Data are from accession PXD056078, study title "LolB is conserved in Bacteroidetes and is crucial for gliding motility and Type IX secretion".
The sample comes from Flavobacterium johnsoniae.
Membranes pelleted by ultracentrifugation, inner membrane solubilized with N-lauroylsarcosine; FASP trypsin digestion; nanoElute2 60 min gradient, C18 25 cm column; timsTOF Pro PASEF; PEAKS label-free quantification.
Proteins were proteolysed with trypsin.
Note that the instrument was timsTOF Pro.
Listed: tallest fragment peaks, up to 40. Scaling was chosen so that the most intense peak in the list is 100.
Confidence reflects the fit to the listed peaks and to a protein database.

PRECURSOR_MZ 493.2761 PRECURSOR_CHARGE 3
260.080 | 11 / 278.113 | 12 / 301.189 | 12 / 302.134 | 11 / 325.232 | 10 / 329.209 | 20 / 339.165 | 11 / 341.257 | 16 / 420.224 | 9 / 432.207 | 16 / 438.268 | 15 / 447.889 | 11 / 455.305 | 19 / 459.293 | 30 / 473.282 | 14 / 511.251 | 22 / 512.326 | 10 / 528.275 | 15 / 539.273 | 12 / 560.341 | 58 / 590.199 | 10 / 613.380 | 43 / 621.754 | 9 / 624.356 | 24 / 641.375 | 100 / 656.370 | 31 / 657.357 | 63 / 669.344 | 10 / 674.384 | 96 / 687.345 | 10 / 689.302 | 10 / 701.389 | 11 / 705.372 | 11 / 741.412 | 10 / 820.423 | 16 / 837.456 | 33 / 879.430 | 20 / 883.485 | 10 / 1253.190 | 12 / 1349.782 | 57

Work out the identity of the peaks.
y4 (459.293), y5 +T (560.341), y6 +N (674.384), y7 +Y (837.456), b3 +KVL (341.257), b4 +N (455.305), b5 +W (641.375), y6-H2O (656.370), y6-NH3 (657.357), y7-NH3 (820.423), b4-NH3 (438.268), b5-NH3 (624.356), a5 (613.380), internal YN (278.113)

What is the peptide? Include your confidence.
KVLNWYNTLQAK
Posterior probability: 99%

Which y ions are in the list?
y4, y5, y6 and y7.

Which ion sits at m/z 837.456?
m/z 837.456 is assigned as y7, that is, the last 7 residues (YNTLQAK), charge 1+.